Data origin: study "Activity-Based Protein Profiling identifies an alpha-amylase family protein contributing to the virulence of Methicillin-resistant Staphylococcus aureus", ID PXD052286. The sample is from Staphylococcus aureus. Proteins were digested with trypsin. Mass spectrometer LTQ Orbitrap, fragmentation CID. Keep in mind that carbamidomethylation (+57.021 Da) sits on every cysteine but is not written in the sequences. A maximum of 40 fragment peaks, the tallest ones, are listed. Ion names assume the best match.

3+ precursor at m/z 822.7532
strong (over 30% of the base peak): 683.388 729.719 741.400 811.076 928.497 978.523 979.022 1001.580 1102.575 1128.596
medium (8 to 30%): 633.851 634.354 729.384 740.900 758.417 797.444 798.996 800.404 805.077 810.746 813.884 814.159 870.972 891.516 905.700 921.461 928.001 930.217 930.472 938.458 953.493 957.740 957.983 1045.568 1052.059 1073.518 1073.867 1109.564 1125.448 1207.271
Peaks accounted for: 1001.580: y9, 633.851: y11^2, 683.388: y12^2, 740.900: y13^2, 797.444: y14^2, 870.972: y15^2, 928.001: y16^2, 978.523: y17^2, 1052.059: y18^2, 1102.575: y19^2, 938.458: b16^2, 634.354: y11^2 13C, 741.400: y13^2 13C, 928.497: y16^2 13C, 979.022: y17^2 13C
Candidate sequences: {"FDTFTNFLDVHQPELAIVFGR": "99%"}
Modifications: none
Formula: C116H168N28O32
Calculated monoisotopic mass: 2465.2379 Da
Matched intensity: 44%
Source protein: DEAD-box ATP-dependent RNA helicase CshA (cshA, Q99SH6)
Observed mass: 2465.238 Da